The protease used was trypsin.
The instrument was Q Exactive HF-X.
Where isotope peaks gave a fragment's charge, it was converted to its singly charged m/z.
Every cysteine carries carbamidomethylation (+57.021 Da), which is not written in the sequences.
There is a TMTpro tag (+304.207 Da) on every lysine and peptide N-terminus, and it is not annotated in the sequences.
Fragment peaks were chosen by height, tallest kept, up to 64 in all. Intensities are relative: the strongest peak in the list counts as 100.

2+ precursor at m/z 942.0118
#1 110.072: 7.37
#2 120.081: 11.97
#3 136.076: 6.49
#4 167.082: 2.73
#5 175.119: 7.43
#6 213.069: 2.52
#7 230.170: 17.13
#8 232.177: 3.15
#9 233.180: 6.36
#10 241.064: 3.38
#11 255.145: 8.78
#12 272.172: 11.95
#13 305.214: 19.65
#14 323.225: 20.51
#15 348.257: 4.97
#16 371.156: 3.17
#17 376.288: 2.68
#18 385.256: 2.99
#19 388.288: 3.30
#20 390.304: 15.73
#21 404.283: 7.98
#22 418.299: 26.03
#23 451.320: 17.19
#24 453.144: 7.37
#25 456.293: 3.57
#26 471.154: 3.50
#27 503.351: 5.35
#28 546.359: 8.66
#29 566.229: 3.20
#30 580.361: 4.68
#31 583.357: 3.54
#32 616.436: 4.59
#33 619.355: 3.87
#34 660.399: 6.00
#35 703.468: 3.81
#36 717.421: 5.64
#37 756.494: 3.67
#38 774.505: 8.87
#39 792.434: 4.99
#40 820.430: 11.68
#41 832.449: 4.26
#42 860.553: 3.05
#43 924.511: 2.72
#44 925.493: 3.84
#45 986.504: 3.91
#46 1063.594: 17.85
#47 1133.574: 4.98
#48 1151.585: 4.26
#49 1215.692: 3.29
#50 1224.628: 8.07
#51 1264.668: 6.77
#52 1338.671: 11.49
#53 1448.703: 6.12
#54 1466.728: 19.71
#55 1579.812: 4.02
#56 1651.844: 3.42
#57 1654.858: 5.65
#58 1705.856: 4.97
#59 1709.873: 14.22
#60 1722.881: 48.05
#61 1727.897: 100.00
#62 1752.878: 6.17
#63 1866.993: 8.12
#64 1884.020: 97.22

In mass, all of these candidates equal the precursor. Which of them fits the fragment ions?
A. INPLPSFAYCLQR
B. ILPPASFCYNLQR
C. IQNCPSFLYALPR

C fits best.

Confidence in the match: 99%
Annotation: y(1) +R (175.119); y(2) +P (272.172); y(3) +L (385.256); y(4) +A (456.293); y(5) +Y (619.355); y(9) (1063.594); b(1) +I (418.299); b(2) +Q (546.359); b(3) +N (660.399); b(4) +C (820.430); b(7) +PSF (1151.585); b(8) +L (1264.668); y(2)-NH3 (255.145); y(12)-NH3 (1448.703); b(6)-H2O (986.504); b(7)-H2O (1133.574); a(1) (390.304); a(4) (792.434); Imm-F (120.081); Imm-Y (136.076); intact tag (305.214)